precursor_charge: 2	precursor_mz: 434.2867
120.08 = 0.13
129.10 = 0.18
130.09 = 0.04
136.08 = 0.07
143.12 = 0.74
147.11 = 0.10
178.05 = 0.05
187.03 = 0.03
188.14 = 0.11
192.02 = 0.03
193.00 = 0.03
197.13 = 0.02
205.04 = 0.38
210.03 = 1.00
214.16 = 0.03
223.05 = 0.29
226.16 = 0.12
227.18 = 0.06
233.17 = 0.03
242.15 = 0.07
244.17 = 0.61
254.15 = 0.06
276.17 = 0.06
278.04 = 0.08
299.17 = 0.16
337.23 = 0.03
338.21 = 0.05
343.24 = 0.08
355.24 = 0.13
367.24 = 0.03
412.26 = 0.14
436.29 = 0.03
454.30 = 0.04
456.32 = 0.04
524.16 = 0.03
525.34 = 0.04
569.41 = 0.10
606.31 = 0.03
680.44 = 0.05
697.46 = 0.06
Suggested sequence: (+57.02)-IQILVPK (0.90)
Mods: carbamidomethylation on the N-terminus; Mass error: -0.1 ppm; Cleavages seen: 6 of 6; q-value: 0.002; Protein match: UDP-glucose 6-dehydrogenase (tuaD, Q1Q302); Protein positions: 303-309; Organism: Kuenenia stuttgartiensis; Observed mass: 866.559 Da; Residues the ladder does not order: none
Explained peaks:
* 129.10 = y1-H2O
* 130.09 = y1-NH3
* 143.12 = a1
* 147.11 = y1
* 197.13 = int VP
* 214.16 = int QI-CO
* 226.16 = y2-H2O
* 227.18 = int IL
* 242.15 = int QI
* 244.17 = y2
* 299.17 = b2
* 343.24 = y3
* 355.24 = int QIL
* 412.26 = b3
* 454.30 = int QILV
* 456.32 = y4
* 525.34 = b4
* 569.41 = y5
* 680.44 = y6-NH3
* 697.46 = y6

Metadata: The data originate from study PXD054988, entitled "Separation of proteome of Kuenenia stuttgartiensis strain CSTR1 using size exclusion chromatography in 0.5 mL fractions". This one is from Candidatus Kuenenia stuttgartensis. Sample details: run type: fraction series; strain: CSTR1; material: cell extract; extract: size exclusion fraction F3 (0.5 mL); fraction: F3. Cleaved with trypsin. The spectra come from Orbitrap Fusion, and fragmentation was by HCD.